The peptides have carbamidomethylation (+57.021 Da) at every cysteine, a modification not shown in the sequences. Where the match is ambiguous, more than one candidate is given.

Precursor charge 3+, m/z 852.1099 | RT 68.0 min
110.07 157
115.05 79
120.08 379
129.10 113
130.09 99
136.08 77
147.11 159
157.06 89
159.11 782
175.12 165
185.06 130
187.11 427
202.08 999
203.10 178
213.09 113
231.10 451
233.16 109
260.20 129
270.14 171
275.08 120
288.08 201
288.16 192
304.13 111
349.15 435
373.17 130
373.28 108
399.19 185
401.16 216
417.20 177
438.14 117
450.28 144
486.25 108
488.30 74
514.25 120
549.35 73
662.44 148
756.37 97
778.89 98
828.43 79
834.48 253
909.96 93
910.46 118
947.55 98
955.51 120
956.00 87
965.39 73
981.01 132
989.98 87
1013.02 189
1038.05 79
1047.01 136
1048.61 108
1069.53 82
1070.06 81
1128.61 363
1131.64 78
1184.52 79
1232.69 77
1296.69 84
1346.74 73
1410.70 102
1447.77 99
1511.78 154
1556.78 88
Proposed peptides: {"SVTELN(deam)GDIITNTM(ox)TLGDIVFKR": 0.95}
Modifications: deamidation on N6 and oxidation on M14
Formula: C110H184N28O39S
Explained intensity: 41%
Stretches of unproven order: S1-V2, G7-I10, T11-N12, T13-M14, G17-D18, F21-K22
Peaks accounted for: 120.08 [Imm-F]; 159.11 [a2]; 175.12 [y1]; 187.11 [b2]; 270.14 [b3-H2O]; 288.08 [internal-N(deam)GD]; 288.16 [b3]; 399.19 [b4-H2O]; 401.16 [internal-LN(deam)GD]; 417.20 [b4]; 450.28 [y3]; 549.35 [y4]; 662.44 [y5]; 834.48 [y7]; 947.55 [y8]; 955.51 [y17++]; 1013.02 [y18++]; 1048.61 [y9]; 1232.69 [y11-CH4SO]; 1296.69 [y11]; 1346.74 [y12-CH4SO]; 1511.78 [y13]

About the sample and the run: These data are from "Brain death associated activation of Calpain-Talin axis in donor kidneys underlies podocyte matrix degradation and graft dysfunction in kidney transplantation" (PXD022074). The sample under study is from Homo sapiens. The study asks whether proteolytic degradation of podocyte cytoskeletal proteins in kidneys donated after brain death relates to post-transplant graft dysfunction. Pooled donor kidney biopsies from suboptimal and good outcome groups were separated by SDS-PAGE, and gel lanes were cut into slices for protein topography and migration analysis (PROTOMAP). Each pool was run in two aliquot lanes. Sample conditions: run type: fraction series; material: kidney cortex biopsy, pooled; fraction: gel slice 23. Proteins were digested with trypsin. Mass spectrometer used: Q Exactive HF.